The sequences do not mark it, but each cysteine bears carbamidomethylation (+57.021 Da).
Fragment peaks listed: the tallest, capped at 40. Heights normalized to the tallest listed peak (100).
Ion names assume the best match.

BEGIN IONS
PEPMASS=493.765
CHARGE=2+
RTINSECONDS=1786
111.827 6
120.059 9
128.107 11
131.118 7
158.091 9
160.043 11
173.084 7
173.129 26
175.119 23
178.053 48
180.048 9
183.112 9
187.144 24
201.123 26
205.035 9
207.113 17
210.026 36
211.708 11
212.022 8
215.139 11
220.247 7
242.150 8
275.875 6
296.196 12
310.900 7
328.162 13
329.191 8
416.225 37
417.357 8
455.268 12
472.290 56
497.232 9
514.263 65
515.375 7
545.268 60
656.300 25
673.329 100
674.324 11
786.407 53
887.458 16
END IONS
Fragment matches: {"y1": 175.119, "y3": 329.191, "y4": 416.225, "y5": 545.268, "y6": 673.329, "y7": 786.407, "y8": 887.458, "b2": 201.123, "y1-NH3": 158.091, "y6-NH3": 656.300, "y6-H2O²⁺": 328.162, "b2-H2O": 183.112, "b3-H2O": 296.196, "a2": 173.129, "int TI-CO": 187.144, "int TI": 215.139, "int IQ": 242.150}
Best match: VTIQESPGR
ID confidence: 99%
PTMs: none; Molecular formula: C41H71N13O15; Bond coverage: 7 of 8; Observed mass: 985.515 Da; Order taken from the database: P7-G8

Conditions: The protease used was trypsin. Tandem mass spectra were obtained on Q Exactive by means of HCD fragmentation.